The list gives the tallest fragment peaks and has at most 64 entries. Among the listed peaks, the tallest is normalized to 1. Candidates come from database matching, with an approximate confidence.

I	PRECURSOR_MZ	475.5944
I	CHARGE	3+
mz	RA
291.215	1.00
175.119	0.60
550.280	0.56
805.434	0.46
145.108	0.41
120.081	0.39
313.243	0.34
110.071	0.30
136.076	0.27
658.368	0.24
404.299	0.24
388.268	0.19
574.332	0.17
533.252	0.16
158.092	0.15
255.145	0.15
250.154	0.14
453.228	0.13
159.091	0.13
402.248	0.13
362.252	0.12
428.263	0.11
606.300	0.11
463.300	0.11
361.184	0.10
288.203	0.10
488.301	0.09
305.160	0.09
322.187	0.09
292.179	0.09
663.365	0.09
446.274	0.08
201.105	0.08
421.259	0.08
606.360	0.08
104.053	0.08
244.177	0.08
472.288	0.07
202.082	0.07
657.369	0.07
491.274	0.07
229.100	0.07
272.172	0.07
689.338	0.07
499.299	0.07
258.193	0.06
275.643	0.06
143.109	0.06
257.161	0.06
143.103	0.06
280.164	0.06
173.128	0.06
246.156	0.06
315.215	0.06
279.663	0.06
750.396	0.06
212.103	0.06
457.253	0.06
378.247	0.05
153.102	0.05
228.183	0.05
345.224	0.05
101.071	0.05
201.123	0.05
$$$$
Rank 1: [+144.1021]-VTTQTSLPMFR
Reliability: firm
Modified residues: an iTRAQ 4-plex tag on the N-terminus; Chemical formula: C60[13C]3H105N16[15N]O18S; Precursor error: -0.1 ppm; Cleavages seen: 10 of 10; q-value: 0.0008; Protein match: Sorting nexin-1 (Snx1, Q9WV80); Location: 167-177; Organism: Mus musculus; Precursor neutral mass: 1423.761 Da; Stretches of unproven order: none
Peak labels: y1 (175.119), y4 (550.280), whole tag (145.108), immonium F (120.081), b4 (574.332), y4-NH3 (533.252), y1-NH3 (158.092), y3 (453.228), b3-H2O (428.263), y2-NH3 (305.160), y2 (322.187), y5 (663.365), b3 (446.274), immonium M (104.053), b1 (244.177), b5-H2O (657.369), y4^2 (275.643), y6 (750.396), b2 (345.224), immonium Q (101.071)

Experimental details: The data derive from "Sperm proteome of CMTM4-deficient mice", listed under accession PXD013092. Species of origin: Mus musculus. Digested with trypsin. Note that the instrument was Q Exactive.